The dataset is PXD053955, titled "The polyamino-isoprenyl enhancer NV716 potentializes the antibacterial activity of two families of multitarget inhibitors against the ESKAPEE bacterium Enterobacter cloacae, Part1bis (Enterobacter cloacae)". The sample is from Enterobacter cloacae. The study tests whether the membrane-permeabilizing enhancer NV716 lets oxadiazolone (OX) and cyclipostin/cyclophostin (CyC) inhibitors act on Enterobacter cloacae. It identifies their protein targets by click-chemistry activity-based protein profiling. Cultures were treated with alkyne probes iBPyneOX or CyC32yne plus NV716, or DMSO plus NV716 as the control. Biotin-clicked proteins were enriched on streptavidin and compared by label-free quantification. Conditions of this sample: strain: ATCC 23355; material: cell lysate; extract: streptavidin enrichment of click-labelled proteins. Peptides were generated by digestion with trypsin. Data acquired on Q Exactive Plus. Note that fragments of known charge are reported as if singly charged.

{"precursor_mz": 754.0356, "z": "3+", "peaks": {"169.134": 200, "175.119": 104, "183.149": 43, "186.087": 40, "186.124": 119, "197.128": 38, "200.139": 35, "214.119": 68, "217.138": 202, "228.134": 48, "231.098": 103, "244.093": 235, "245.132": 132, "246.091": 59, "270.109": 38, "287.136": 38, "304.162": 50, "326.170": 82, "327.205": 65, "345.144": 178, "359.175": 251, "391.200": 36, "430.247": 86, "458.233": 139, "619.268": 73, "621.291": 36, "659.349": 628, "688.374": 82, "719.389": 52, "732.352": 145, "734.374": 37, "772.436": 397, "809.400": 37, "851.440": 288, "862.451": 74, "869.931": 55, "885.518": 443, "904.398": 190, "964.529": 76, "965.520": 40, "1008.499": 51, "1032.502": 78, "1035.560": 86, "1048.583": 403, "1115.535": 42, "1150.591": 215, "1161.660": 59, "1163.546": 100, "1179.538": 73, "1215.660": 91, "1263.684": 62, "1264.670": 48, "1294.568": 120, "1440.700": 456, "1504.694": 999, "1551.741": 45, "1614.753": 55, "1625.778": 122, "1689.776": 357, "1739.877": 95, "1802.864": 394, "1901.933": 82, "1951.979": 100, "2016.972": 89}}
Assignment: IMNVLGQPIDM[+15.9949]KGDIGEEER, 0.99
Molecular formula: C94H158N26O34S2 | Mass error: -1.1 ppm | Intensity explained: 46% | Bond coverage: 13 of 19 | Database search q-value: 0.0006 | Organism: Enterobacter cloacae
Fragment ions: y1 (175.119), y2 (304.162), y5 (619.268), y6 (732.352), y8 (904.398), y9 (1032.502), y10 (1179.538), y11 (1294.568), y13 (1504.694), y15 (1689.776), y16 (1802.864), y17 (1901.933), y18^2 (1008.499), b2 (245.132), b3 (359.175), y2-NH3 (287.136), y10-CH4SO (1115.535), y13-CH4SO (1440.700), y14-H2O (1614.753), y15-CH4SO (1625.778), y18-CH4SO (1951.979), a2 (217.138), internal-PID (326.170), internal-NVL (327.205)